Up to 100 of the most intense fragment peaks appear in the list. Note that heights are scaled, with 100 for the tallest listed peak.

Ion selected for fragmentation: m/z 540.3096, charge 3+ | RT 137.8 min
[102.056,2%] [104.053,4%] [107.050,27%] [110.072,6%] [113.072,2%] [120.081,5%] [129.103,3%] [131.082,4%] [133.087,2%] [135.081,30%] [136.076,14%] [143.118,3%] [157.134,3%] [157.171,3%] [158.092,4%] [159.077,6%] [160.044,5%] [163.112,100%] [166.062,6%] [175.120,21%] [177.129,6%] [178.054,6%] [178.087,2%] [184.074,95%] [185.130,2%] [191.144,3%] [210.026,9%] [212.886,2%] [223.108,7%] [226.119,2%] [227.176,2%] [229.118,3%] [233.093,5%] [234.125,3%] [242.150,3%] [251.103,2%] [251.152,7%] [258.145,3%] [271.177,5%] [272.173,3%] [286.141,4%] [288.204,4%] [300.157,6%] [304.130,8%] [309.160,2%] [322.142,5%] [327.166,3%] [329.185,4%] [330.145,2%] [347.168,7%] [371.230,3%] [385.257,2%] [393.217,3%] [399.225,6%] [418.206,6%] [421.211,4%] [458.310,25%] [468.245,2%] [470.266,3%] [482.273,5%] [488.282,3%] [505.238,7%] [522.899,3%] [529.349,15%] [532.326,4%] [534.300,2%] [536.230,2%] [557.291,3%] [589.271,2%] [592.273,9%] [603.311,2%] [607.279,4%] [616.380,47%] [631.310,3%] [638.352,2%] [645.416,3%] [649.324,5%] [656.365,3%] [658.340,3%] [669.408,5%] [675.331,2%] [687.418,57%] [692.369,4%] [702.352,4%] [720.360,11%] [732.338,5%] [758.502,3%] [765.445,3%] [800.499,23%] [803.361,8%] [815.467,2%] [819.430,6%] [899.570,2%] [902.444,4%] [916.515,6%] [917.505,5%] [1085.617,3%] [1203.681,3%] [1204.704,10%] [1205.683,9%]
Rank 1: YSAVLDAVIASAGLLR 0.99
Molecular formula: C73H123N19O22
Monoisotopic mass: 1617.9090 Da
Bond coverage: 13 of 15
Observed mass: 1617.907 Da
Residues whose order the peaks leave open: Y1-S2, G13-L14
What each peak is: 175.120 (y1); 288.204 (y2); 458.310 (y4); 529.349 (y5); 616.380 (y6); 687.418 (y7); 800.499 (y8); 899.570 (y9); 251.103 (b2); 322.142 (b3); 421.211 (b4); 534.300 (b5); 649.324 (b6); 720.360 (b7); 819.430 (b8); 158.092 (y1-NH3); 271.177 (y2-NH3); 669.408 (y7-H2O); 233.093 (b2-H2O); 304.130 (b3-H2O); 631.310 (b6-H2O); 702.352 (b7-H2O); 223.108 (a2); 393.217 (a4); 692.369 (a7); 242.150 (int AGL); 258.145 (int SAV); 286.141 (int DAV); 300.157 (int LDA); 329.185 (int SAGL); 371.230 (int SAVL); 399.225 (int AVLD); 136.076 (Imm-Y)

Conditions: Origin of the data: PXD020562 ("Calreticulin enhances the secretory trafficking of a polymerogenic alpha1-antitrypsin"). The sample originates from Homo sapiens. Experimental condition: strain: Huh7.5; material: hepatoma cells; treatment: transfected with eYFP-ATZ; extract: GFP-Trap pull-down of eYFP-ATZ. Proteins were proteolysed with trypsin. Fragmentation: HCD.